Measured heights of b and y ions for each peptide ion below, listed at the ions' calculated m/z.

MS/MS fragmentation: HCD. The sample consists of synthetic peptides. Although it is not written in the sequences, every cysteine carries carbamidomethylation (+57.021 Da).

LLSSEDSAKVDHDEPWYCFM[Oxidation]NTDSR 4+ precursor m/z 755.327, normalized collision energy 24
	175.119,6 = y1
	227.175,97 = b2
	262.151,63 = y2
	296.638,2 = y5^2
	314.207,12 = b3
	370.156,16 = y6^2
	377.178,25 = y3
	443.690,39 = y7^2
	478.226,28 = y4
	523.705,38 = y8^2
	530.282,3 = b5
	592.269,93 = y5
	603.948,7 = b16^3
	605.237,16 = y9^2
	645.309,6 = b6
	658.302,11 = b17^3
	711.646,6 = b18^3
	732.341,3 = b7
	739.304,92 = y6
	739.311,92 = y17^3
	746.803,31 = y11^2
	763.852,21 = b14^2
	803.378,3 = b8
	812.378,13 = b15^2
	830.343,5 = y20^3
	873.357,5 = y21^3
	881.377,6 = b22^3
	886.372,73 = y7
	902.367,13 = y22^3
	905.418,66 = b16^2
	919.720,4 = b23^3
	931.378,100 = y23^3
	948.730,4 = b24^3
	969.073,13 = y24^3
	986.950,59 = b17^2
	1046.403,38 = y8
	1066.965,33 = b18^2
	1140.499,10 = b19^2
	1209.466,16 = y9
	1395.546,3 = y10
	1526.697,4 = b14

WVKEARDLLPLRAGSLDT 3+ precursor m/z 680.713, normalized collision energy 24
	120.066,33 = y1
	235.092,15 = y2
	286.155,24 = b2
	414.250,3 = b3
	443.233,8 = b7^2
	465.256,29 = y9^2
	499.775,10 = b8^2
	543.293,4 = b4
	556.317,61 = b9^2
	604.843,4 = b10^2
	614.330,3 = b5
	713.904,3 = y13^2
	749.423,15 = y14^2
	813.944,19 = y15^2
	832.452,4 = y8
	846.981,5 = b15^2
	877.992,100 = y16^2
	903.523,22 = b16^2
	927.526,25 = y17^2
	929.505,54 = y9
	961.036,34 = b17^2
	1111.626,9 = b9

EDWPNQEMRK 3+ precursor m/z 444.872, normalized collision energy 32
	147.113,18 = y1
	217.631,1 = y3^2
	245.077,3 = b2
	303.214,4 = y2
	346.181,2 = y5^2
	403.203,14 = y6^2
	434.254,12 = y3
	451.729,100 = y7^2
	528.209,1 = b4
	544.769,5 = y8^2
	563.297,14 = y4
	602.282,1 = y9^2
	691.356,22 = y5
	805.398,31 = y6
	902.451,10 = y7